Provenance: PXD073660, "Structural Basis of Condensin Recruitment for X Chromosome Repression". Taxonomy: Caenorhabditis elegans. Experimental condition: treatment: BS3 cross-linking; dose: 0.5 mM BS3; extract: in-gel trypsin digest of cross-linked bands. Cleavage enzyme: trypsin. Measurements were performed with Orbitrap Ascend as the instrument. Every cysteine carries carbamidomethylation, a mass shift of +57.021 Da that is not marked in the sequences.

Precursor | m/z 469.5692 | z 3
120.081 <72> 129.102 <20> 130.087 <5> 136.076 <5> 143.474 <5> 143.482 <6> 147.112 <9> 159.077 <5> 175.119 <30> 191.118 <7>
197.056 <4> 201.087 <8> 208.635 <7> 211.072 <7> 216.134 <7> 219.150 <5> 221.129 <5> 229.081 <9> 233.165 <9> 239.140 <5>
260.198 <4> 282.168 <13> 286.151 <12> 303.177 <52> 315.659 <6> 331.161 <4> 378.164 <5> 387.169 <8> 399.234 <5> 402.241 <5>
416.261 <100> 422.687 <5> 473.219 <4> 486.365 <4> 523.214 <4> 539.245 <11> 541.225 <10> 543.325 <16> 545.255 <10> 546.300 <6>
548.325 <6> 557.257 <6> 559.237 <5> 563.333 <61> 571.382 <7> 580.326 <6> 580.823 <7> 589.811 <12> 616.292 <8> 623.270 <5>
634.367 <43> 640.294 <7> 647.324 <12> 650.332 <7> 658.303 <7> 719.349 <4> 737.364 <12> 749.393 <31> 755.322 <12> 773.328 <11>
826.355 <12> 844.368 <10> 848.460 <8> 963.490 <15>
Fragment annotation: 175.119: y1 +R, 303.177: y2 +Q, 416.261: y3 +L, 208.635: y3++, 563.333: y4 +F, 282.168: y4++, 634.367: y5 +A, 749.393: y6 +D, 848.460: y7 +V, 963.490: y8 +D, 546.300: y9++ +K, 589.811: y10++ +S, 387.169: b7++, 844.368: b8 +A, 422.687: b8++, 286.151: y2-NH3, 399.234: y3-NH3, 755.322: b7-H2O, 378.164: b7-H2O++, 216.134: int. SK, 331.161: int. SKD, 120.081: immonium F
Hits:
  (carb)-ANSKDVDAFLQR [0.90]
Elemental formula: C59H95N19O21; Calculated mass: 1405.6950 Da; Precursor mass error: -6.5 ppm; Share of listed intensity explained: 63%; Backbone bonds with an ion: 10 of 11; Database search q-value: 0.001; Neutral mass: 1405.686 Da; Order not fixed by the main ion series: A1-N2